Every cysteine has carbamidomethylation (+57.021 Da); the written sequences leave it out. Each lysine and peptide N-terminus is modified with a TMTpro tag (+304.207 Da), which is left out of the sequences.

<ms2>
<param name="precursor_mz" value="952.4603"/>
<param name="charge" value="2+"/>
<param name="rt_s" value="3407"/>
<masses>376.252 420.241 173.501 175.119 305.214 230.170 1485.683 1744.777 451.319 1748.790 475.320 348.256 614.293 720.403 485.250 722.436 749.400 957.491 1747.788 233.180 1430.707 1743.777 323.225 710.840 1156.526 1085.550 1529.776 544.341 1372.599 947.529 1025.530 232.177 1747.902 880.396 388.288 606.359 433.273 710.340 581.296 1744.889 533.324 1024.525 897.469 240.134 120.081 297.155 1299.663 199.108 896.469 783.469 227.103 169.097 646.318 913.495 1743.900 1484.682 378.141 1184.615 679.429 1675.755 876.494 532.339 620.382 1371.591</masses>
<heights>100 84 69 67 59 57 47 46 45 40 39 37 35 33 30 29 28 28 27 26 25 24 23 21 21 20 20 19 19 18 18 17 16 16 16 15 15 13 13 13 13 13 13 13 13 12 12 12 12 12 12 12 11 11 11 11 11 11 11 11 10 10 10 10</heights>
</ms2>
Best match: DISEFQHEEFYR, near certain, 99%
Modified residues: only the fixed ones
Precursor mass error: -0.6 ppm
Explained intensity: 29%
Bond coverage: 9 of 11
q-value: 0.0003
Protein: Heat shock protein 75 kDa, mitochondrial (Trap1, Q5XHZ0)
Location: 307-318
Protein's organism: Rattus norvegicus
Measured neutral mass: 1902.906 Da
Peak identities: 420.24 -> b1 | 175.12 -> y1 | 305.21 -> cleaved tag | 614.29 -> y4 | 485.25 -> y3 | 749.40 -> b4 | 710.84 -> b9^2 iso1 | 880.40 -> y6 | 710.34 -> b9^2 | 581.30 -> b7^2 | 533.32 -> b2 | 1024.53 -> b6 | 897.47 -> b5 iso1 | 120.08 -> immonium F | 896.47 -> b5 | 1484.68 -> y11 | 1371.59 -> y10

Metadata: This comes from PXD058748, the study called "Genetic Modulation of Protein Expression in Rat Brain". Sample species: Rattus norvegicus. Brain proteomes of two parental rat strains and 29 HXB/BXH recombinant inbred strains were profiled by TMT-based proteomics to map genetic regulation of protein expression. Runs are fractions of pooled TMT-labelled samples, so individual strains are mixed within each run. Conditions of this sample: material: whole brain. Enzymatic digestion was performed using trypsin. MS instrument: Orbitrap Fusion | fragmentation: HCD.